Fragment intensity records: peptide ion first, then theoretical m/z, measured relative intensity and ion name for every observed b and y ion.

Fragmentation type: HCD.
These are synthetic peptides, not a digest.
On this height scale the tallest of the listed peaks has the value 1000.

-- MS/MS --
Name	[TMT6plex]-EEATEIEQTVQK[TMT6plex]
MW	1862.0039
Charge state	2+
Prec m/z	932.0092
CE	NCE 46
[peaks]
359.213: 1000 b1
376.276: 430 y1
488.255: 900 b2
504.334: 270 y2
559.292: 560 b3
603.403: 110 y3
660.340: 440 b4
704.450: 70 y4
789.383: 900 b5
832.509: 30 y5
902.467: 200 b6
961.552: 20 y6
1031.509: 170 b7
1159.568: 50 b8

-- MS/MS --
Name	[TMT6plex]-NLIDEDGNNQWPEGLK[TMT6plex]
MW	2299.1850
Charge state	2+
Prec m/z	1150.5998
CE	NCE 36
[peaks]
344.213: 240 b1
376.276: 310 y1
457.297: 320 b2
489.360: 80 y2
546.381: 280 y3
570.381: 180 b3
675.424: 30 y4
685.408: 440 b4
772.477: 1000 y5
814.451: 90 b5
929.478: 260 b6
958.556: 210 y6
986.499: 30 b7
1086.615: 40 y7
1100.542: 70 b8
1214.585: 110 b9
1342.644: 200 b10
1371.722: 90 y10
1528.723: 70 b11
1730.818: 30 y13

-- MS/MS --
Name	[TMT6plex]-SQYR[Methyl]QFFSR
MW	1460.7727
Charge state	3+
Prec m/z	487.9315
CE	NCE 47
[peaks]
175.119: 1000 y1
262.151: 290 y2
317.202: 700 b1
389.724: 330 b4(2+)
409.219: 420 y3
427.735: 20 y6(2+)
445.261: 910 b2
453.753: 200 b5(2+)
509.267: 40 y7(2+)
527.288: 70 b6(2+)
556.288: 410 y4
608.324: 220 b3
684.346: 290 y5

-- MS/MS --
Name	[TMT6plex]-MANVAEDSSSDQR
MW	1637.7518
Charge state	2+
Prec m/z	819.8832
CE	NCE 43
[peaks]
175.119: 220 y1
303.178: 1000 y2
361.211: 250 b1
418.204: 20 y3
432.248: 160 b2
505.237: 10 y4
546.291: 360 b3
592.269: 10 y5
645.359: 170 b4
679.301: 180 y6
716.396: 100 b5
794.328: 20 y7
845.439: 30 b6
923.370: 10 y8
960.466: 60 b7
994.407: 30 y9
1093.476: 10 y10
1207.519: 10 y11
1278.556: 20 y12
1336.589: 20 b11

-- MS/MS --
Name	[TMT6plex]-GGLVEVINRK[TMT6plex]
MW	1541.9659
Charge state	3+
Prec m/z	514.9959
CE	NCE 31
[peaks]
266.692: 30 y2(2+)
287.192: 20 b1
323.714: 30 y3(2+)
344.213: 30 b2
376.276: 190 y1
380.256: 30 y4(2+)
429.790: 1000 y5(2+)
457.297: 130 b3
494.311: 30 y6(2+)
543.845: 40 y7(2+)
556.366: 170 b4
584.356: 80 b9(2+)
600.387: 20 y8(2+)
628.898: 50 y9(2+)
646.420: 20 y3
685.408: 720 b5
759.504: 20 y4
784.477: 240 b6
858.572: 10 y5
897.561: 40 b7
987.615: 20 y6
1011.604: 10 b8

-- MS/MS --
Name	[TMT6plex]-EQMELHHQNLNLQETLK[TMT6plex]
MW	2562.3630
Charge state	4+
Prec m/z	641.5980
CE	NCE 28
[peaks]
245.184: 50 y2(2+)
295.707: 40 y3(2+)
376.276: 1000 y1
424.258: 30 y5(2+)
459.557: 120 b9(3+)
480.800: 10 y6(2+)
487.271: 20 b2
489.360: 580 y2
497.252: 110 b10(3+)
499.252: 20 b6(2+)
535.266: 640 b11(3+)
567.782: 60 b7(2+)
572.961: 410 b12(3+)
590.407: 620 y3
615.647: 220 b13(3+)
631.811: 100 b8(2+)
658.662: 160 b14(3+)
688.833: 200 b9(2+)
692.344: 40 b15(3+)
719.450: 520 y4
745.375: 250 b10(2+)
747.354: 50 b4
802.396: 830 b11(2+)
847.509: 100 y5
858.938: 440 b12(2+)
860.439: 110 b5
922.967: 150 b13(2+)
987.489: 60 b14(2+)
997.497: 50 b6
1038.013: 10 b15(2+)
1134.556: 10 b7